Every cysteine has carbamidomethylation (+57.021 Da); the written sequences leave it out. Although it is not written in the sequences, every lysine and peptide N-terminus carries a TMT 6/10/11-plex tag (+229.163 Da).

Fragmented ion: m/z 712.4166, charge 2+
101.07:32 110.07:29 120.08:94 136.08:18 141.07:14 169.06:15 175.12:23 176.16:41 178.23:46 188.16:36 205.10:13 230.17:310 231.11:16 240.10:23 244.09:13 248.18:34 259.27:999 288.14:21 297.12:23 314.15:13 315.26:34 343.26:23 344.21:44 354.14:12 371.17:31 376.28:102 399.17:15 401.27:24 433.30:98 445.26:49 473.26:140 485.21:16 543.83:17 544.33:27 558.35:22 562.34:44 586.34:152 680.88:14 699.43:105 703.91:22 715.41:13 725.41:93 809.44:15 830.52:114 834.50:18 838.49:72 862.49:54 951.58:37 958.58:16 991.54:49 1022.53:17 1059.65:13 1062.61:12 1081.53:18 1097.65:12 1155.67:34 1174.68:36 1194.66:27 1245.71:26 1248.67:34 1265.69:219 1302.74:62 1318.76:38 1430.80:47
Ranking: {"NELLYEGK": "99%"}
Molecular formula: C59[13C]8H108N12[15N]2O19; Mass error: +4.4 ppm; Explained intensity: 38%; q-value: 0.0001; Order not shown by the fragments: none
Assigned peaks:
136.08 → immonium Y
230.17 → cleaved tag
344.21 → b1
376.28 → y1
433.30 → y2
445.26 → a2
473.26 → b2
544.33 → y3-18
558.35 → a3
562.34 → y3
586.34 → b3
699.43 → b4
703.91 → p-17^2+
725.41 → y4
834.50 → a5
838.49 → y5
862.49 → b5
951.58 → y6
991.54 → b6
1062.61 → y7-18

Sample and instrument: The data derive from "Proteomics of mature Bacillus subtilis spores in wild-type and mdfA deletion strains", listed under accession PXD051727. Biological source: Bacillus subtilis PY79. The sample: strain: PY79; material: mature spores; extract: high pH reversed-phase peptide fraction; fraction: 3. Digest: trypsin. The instrument in this experiment was Orbitrap Fusion.